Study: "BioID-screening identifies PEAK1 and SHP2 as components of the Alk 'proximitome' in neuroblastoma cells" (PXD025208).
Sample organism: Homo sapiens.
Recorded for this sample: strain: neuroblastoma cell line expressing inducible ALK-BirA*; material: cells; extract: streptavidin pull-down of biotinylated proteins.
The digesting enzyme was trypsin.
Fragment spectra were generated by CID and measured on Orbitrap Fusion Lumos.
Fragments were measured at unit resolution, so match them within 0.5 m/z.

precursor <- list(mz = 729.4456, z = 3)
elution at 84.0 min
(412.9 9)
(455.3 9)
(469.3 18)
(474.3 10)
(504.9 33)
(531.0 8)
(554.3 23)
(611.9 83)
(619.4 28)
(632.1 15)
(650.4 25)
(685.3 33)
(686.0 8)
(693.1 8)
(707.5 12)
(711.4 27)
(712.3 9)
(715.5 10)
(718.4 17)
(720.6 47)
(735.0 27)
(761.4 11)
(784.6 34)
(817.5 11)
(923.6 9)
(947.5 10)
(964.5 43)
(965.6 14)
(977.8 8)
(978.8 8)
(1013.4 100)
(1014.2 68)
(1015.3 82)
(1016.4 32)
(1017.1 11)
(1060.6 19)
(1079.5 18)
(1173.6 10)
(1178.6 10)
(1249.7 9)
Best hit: [TMTpro]-K[TMTpro]SLAVDFVVPSLFR 0.99
Modifications: a TMTpro tag on the N-terminus and a TMTpro tag on K1
Molecular formula: C91[13C]14H170N20[15N]4O25
Calculated mass: 2185.3120 Da
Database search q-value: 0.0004
From protein: ALK tyrosine kinase receptor (ALK, Q9UM73)
Position in protein: 52-65
Residues the ladder does not order: K1-S2, P10-R14
Peaks accounted for: b2++ at 412.9 | b3++ at 469.3 | b4++ at 504.9 | b5++ at 554.3 | b6++ at 611.9 | y5 at 619.4 | b7++ at 685.3 | y6 at 718.4 | b8++ at 735.0 | b9++ at 784.6 | y7 at 817.5 | y8-NH3 at 947.5 | y8 at 964.5 | y8 iso1 at 965.6 | y9 at 1079.5 | y10 at 1178.6 | y11 at 1249.7